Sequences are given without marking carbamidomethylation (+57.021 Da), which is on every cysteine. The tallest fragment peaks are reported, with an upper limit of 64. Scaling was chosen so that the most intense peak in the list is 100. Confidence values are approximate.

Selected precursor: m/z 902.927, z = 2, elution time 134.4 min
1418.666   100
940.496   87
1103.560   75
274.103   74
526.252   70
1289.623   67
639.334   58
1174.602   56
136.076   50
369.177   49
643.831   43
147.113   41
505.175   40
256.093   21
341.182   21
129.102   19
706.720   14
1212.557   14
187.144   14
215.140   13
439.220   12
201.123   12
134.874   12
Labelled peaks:
mz,ion
147.113,y1
439.220,y3
526.252,y4
639.334,y5
940.496,y8
1103.560,y9
1174.602,y10
1289.623,y11
1418.666,y12
274.103,b3
129.102,y1-H2O
256.093,b3-H2O
369.177,b4-H2O
187.144,int. TI-CO
201.123,int. IS
215.140,int. TI
136.076,Y immonium
Likeliest peptide: GDTIEDAYSTIISYEK, confident
Mods: none | Chemical formula: C79H121N17O31 | Matched intensity: 85% | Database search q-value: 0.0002 | Protein: Phosphate transport system protein PhoU (NAMH_0307, B9L7X2) | Position in protein: 116-131 | Order not shown by the fragments: G1-T3, S9-I11, Y14-E15

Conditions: Origin (species): Nautilia sp. PV-1. Sample conditions: strain: PV-1; material: cells; genome: NZ_CP026530. The protease here was trypsin. The peptides were measured on Q Exactive HF.